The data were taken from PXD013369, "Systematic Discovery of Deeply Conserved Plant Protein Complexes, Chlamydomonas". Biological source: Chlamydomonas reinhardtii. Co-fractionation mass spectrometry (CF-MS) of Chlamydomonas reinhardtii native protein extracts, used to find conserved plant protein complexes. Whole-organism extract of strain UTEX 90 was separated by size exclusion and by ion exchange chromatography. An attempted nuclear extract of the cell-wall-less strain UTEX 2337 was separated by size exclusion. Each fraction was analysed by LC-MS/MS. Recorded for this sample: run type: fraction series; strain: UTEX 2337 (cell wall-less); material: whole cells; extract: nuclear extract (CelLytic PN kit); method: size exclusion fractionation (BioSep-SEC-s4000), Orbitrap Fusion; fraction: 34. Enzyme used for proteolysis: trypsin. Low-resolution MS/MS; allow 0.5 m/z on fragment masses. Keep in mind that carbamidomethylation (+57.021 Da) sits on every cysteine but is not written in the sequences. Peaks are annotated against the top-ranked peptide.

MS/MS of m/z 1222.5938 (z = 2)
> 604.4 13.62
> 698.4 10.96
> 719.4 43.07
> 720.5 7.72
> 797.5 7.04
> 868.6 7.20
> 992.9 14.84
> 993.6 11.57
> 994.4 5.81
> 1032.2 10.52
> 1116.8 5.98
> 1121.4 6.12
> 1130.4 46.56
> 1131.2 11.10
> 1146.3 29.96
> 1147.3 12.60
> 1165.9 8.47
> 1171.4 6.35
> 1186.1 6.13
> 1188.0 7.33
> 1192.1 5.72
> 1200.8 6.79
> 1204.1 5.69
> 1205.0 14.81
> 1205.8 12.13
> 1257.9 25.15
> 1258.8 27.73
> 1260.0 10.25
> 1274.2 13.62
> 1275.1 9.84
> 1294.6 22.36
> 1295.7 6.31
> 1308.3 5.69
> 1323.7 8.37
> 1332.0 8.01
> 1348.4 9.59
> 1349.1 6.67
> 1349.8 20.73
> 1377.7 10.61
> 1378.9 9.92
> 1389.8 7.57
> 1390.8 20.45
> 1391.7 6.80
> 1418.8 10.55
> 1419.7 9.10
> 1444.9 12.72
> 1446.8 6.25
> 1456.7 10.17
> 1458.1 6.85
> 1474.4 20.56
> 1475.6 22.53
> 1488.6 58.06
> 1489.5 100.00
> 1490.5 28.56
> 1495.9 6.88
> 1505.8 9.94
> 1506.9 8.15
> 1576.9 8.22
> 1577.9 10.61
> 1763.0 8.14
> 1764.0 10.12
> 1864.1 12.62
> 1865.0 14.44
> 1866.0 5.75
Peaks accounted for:
  698.4 y5
  797.5 y6
  1116.8 y9
  1130.4 y21^2+
  1200.8 y10-17
  1332.0 y11
  1418.8 y12
  1419.7 y12 iso1
  1475.6 b15
  1488.6 y13-17
  1505.8 y13
  1506.9 y13 iso1
  1576.9 y14 or b16
  1763.0 y16
  1764.0 y16 iso1
  1864.1 y17
  1865.0 y17 iso1
Top hit: ANPNAITGEASSNTFTAVWSHLR (confidence 0.99)
Elemental formula: C106H162N32O35
Calculated monoisotopic mass: 2443.1880 Da
Precursor mass error: -6.1 ppm
Explained intensity: 28%
Cleavages seen: 10 of 22
Species: Chlamydomonas reinhardtii
Precursor neutral mass: 2443.173 Da
Residues the ladder does not order: A1-N2, P3-I6, G8-A10, N13-T14, T16-A17, W19-R23